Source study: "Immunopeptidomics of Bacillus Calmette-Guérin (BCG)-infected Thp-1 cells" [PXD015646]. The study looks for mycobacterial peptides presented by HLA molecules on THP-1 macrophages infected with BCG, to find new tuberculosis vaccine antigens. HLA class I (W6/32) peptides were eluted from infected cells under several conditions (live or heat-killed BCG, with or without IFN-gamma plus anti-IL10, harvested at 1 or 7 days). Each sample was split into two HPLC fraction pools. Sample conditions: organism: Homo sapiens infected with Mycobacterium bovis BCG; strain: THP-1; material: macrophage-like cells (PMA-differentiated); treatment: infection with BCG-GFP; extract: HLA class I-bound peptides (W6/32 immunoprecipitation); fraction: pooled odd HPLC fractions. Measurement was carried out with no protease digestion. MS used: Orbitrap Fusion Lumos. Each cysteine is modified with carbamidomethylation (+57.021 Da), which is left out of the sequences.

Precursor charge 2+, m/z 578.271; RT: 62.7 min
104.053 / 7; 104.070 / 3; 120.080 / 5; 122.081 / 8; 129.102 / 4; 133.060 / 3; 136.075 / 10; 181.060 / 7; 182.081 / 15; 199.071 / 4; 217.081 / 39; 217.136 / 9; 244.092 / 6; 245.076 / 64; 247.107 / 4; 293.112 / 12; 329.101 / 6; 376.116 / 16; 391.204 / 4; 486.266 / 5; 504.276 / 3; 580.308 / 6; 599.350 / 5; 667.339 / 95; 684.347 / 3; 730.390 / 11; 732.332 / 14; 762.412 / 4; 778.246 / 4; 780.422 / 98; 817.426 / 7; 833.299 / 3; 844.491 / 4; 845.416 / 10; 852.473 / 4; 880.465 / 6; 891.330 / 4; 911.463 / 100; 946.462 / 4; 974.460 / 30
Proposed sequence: EDFPSLREY
P(correct): 95%
Theoretical neutral mass: 1154.5244 Da
Cleavages seen: 5 of 8
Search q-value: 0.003
Neutral mass: 1154.527 Da
Annotated peaks: 182.081 [y1 +Y]; 580.308 [y4 +LRE]; 667.339 [y5 +S]; 911.463 [y7 +FP]; 245.076 [b2 +ED]; 845.416 [b7]; 974.460 [b8 +E]; 293.112 [y2-H2O]; 217.081 [a2]; 946.462 [a8]; 486.266 [internal SLRE]; 120.080 [imm(F)]; 136.075 [imm(Y)]